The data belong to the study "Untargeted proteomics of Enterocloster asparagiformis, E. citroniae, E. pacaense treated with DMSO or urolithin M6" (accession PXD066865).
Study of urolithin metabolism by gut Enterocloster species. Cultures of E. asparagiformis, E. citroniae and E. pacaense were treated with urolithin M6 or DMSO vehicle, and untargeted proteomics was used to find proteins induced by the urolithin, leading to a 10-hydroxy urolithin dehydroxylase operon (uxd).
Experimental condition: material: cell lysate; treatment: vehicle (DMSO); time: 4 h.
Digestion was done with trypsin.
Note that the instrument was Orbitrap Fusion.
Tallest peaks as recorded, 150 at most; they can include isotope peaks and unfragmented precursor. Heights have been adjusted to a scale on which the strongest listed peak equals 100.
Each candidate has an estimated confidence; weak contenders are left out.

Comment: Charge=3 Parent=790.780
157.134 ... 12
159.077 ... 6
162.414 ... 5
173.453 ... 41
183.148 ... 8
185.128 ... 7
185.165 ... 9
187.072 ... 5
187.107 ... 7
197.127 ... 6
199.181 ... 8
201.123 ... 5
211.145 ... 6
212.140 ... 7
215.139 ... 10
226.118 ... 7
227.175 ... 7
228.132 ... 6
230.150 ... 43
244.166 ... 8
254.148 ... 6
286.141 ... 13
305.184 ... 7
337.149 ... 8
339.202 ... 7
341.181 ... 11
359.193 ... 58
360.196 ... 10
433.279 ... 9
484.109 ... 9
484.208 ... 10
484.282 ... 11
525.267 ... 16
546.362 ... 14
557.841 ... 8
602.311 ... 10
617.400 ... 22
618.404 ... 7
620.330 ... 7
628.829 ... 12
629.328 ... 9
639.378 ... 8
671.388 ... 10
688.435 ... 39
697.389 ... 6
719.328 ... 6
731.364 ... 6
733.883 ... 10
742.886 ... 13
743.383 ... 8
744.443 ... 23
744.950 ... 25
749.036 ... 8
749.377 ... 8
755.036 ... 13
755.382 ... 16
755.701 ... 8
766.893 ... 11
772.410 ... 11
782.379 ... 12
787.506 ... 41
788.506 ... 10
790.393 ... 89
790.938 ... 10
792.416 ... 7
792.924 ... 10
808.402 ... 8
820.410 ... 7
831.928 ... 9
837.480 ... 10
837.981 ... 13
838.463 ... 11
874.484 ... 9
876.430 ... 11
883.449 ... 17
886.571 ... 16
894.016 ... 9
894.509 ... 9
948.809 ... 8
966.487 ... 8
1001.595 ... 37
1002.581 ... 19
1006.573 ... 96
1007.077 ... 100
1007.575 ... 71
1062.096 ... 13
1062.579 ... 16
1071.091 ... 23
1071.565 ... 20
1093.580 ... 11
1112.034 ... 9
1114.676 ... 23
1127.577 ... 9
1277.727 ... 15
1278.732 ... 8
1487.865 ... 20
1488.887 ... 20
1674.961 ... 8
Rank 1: TKEPGALGEPLYLDVVAALKGTK (confidence 0.99)
PTMs: none
Intensity explained: 65%
Bond coverage: 16 of 22
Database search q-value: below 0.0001
From protein: Pyruvate:ferredoxin oxidoreductase (nifJ, A0A3E2VL12)
Measured neutral mass: 2369.318 Da
Order taken from the database: T1-K2, P4-A6, G8-E9, P10-L11, T22-K23
Marked peaks: 157.134 (int. AL-CO), 159.077 (int. GT), 183.148 (int. PL-CO), 185.128 (int. AL), 187.072 (int. GE), 211.145 (int. PL), 212.140 (b2-H2O+), 226.118 (int. PGA), 230.150 (b2+), 305.184 (y3+), 339.202 (int. PGAL), 341.181 (b3-H2O+), 359.193 (b3+), 360.196 (b3+ M+1), 433.279 (y4+), 525.267 (int. PGALGE), 546.362 (y5+), 557.841 (y11++), 617.400 (y6+), 618.404 (y6+ M+1), 628.829 (b12++), 629.328 (b12++ M+1), 639.378 (y12++), 671.388 (y20+++), 688.435 (y7+), 697.389 (b7+), 733.883 (b14-H2O++), 742.886 (b14++), 743.383 (b14++ M+1), 744.443 (y14++), 744.950 (y14++ M+1), 787.506 (y8+), 788.506 (y8+ M+1), 792.416 (b15++), 792.924 (b15++ M+1), 837.480 (y16++), 837.981 (y16++ M+1), 883.449 (b9+), 886.571 (y9+), 894.016 (y17++), 1001.595 (y10+), 1006.573 (y20++), 1007.077 (y20++ M+1), 1007.575 (y20++ M+2), 1062.096 (b21++), 1062.579 (y21-NH3++), 1071.091 (y21++), 1093.580 (b11+), 1114.676 (y11+), 1277.727 (y12+), 1278.732 (y12+ M+1), 1487.865 (y14+)